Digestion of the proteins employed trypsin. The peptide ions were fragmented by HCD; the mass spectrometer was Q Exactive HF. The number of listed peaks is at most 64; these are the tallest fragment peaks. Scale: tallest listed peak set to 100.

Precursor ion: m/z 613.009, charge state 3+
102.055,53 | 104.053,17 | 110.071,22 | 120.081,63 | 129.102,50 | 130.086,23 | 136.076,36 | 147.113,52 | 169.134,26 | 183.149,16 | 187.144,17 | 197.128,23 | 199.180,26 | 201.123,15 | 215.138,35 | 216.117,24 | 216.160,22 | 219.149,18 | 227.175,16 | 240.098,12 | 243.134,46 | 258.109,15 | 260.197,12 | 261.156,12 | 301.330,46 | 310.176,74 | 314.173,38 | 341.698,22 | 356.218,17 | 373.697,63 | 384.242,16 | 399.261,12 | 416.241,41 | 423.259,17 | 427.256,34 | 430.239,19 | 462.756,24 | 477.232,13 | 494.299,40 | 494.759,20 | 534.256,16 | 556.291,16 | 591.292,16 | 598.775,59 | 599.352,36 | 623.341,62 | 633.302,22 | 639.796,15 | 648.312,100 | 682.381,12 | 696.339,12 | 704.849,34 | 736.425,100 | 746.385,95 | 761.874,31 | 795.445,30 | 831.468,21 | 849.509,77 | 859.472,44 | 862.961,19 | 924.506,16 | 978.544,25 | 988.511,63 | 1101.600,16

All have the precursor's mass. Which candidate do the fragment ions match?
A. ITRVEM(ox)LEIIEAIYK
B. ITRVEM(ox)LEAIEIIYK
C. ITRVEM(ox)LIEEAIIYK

A. Matches (b and y ions) = 17 for A, 13 for B and 12 for C.

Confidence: confident
Fragment assignments:
102.055,immonium E
104.053,immonium M
129.102,y1-H2O
130.086,y1-NH3
136.076,immonium Y
147.113,y1
187.144,a2
197.128,b2-H2O
199.180,internal II-CO
215.138,b2
227.175,internal II
243.134,internal LE
310.176,y2
314.173,internal IEA
356.218,internal LEI
373.697,b6 2+
423.259,y3
427.256,internal IIEA
430.239,b7 2+
477.232,internal EAIY
494.299,y4
494.759,b8 2+
599.352,b5
623.341,y5
736.425,y6
746.385,b6
849.509,y7
859.472,b7
978.544,y8
988.511,b8
1101.600,b9